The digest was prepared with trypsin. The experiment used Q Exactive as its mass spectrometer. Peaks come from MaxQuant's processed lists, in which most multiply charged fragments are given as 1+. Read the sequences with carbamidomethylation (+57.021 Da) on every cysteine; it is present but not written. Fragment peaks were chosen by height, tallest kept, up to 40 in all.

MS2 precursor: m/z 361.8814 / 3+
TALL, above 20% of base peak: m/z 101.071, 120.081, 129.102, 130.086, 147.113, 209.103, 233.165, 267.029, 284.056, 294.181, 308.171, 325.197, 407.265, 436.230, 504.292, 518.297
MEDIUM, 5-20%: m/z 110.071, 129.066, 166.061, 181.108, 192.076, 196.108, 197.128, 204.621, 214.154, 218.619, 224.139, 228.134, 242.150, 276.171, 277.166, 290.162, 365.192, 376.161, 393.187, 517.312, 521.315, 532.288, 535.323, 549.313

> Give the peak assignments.
Imm-Q: 101.071
Imm-H: 110.071
Imm-F: 120.081
y1-18: 129.102
y1-17: 130.086
y1: 147.113
a2: 181.108
b2: 209.103
int. QL-28: 214.154
b4^2: 218.619
int. VQ: 228.134
int. QL: 242.150
y2-18: 276.171
b3-18: 290.162
y2: 294.181
b3: 308.171
int. HVQ: 365.192
y3: 407.265
b4: 436.230
y4-18: 517.312
y4-17: 518.297
a5: 521.315
b5-17: 532.288
y4: 535.323
b5: 549.313

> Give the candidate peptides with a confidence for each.
AHVQLQLFK, 0.99

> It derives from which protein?
Structural maintenance of chromosomes protein (smc1al, Q6DRM9), residues 219 to 227; the same sequence is also encoded elsewhere (other genes: 1).

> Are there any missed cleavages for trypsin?
None were missed.

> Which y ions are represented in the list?
y1, y2, y3 and y4.

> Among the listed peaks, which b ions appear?
b2, b3, b4 and b5.